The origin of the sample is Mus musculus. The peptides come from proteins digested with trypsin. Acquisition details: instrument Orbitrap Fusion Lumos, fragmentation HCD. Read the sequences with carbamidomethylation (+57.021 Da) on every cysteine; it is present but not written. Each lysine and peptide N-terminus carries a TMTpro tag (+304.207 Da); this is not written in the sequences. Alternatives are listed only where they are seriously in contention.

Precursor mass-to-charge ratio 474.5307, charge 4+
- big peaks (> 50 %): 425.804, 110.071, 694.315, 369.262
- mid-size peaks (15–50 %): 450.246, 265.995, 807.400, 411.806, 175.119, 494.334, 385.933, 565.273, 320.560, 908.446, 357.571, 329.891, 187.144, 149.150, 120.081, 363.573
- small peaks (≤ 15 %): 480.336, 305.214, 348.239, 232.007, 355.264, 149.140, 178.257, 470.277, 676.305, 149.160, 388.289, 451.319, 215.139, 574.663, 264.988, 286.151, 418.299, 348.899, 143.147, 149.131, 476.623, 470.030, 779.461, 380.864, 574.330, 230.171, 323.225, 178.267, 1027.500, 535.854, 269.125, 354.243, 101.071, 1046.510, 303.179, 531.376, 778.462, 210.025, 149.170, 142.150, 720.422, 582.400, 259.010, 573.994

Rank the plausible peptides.
1. KIHTLEDFQR (99%)

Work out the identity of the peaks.
y1 +R 175.119
y2 +Q 303.179
y3 +F 450.246
y4 +D 565.273
y5 +E 694.315
y6 +L 807.400
y7 +T 908.446
b1++ +K 369.262
b2++ +I 425.804
b3++ +H 494.334
b3+++ 329.891
b4+++ +T 363.573
b9+++ 574.330
y2-NH3 286.151
y5-H2O 676.305
y8-H2O 1027.500
b4-H2O++ 535.854
precursor-H2O++++ 470.030
precursor-NH3++++ 470.277
internal TL-CO 187.144
internal TL 215.139
immonium Q 101.071
immonium H 110.071
immonium F 120.081
cleaved tag 305.214
b9+++ M+1 574.663

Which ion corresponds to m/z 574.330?
m/z 574.330 = b9+++; the first 9 residues (KIHTLEDFQ), charge 3+.

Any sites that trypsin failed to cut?
1, namely after K1.

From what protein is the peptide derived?
3-hydroxyacyl-CoA dehydrogenase type-2 (Hsd17b10, O08756), residues 107 to 116.

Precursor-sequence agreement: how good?
Computed m/z 474.5303, giving +0.8 ppm error.